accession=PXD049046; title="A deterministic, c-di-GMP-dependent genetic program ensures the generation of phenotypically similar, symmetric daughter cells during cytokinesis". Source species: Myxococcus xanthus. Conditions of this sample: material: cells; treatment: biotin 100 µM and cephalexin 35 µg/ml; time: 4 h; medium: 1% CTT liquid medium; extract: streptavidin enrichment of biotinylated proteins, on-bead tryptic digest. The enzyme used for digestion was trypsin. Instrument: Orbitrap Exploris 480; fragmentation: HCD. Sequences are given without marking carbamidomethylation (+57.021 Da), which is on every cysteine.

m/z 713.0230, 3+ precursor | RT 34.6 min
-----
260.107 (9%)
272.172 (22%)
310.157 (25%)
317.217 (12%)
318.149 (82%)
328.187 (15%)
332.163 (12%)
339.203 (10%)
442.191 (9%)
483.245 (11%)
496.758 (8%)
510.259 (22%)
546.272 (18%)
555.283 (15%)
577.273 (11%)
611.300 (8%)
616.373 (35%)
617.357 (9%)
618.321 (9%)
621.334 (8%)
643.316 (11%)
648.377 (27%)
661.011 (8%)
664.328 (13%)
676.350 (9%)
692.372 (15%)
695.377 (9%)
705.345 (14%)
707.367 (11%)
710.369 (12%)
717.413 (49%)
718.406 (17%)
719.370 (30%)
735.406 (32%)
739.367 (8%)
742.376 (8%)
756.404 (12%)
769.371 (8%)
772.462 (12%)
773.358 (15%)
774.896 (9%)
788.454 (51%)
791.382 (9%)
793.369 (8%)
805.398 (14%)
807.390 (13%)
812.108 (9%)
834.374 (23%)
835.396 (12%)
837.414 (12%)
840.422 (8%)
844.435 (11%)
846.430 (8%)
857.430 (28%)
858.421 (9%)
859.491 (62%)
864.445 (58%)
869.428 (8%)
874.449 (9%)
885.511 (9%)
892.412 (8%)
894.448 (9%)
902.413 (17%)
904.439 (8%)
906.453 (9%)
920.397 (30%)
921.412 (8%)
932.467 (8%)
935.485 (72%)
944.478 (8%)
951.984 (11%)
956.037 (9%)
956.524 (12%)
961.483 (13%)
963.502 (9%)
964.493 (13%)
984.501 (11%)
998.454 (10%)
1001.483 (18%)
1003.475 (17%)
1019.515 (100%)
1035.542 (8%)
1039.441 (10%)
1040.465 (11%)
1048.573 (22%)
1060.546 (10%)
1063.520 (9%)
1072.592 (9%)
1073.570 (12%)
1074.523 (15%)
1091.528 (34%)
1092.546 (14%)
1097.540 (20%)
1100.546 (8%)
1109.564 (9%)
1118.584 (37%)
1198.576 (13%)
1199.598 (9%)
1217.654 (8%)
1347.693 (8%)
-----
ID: SMLSDGTVEVVCAATGLEGLK [very likely]
Theoretical neutral mass: 2136.0443 Da | Mass error: +1.4 ppm | Cleavages seen: 9 of 20 | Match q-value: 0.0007 | Order not shown by the fragments: S1-L3, S4-E9, G16-E18, G19-K21
Labelled peaks: 1019.52: y10 | 859.49: y9 | 788.45: y8 | 717.41: y7 | 1118.58: y11 | 616.37: y6 | 920.40: b9 | 510.26: y10(2+) | 328.19: internal-VEV | 773.36: b8-H2O | 317.22: y3 | 332.16: b3 | 894.45: y18-H2O(2+) | 1217.65: y12 | 892.41: a9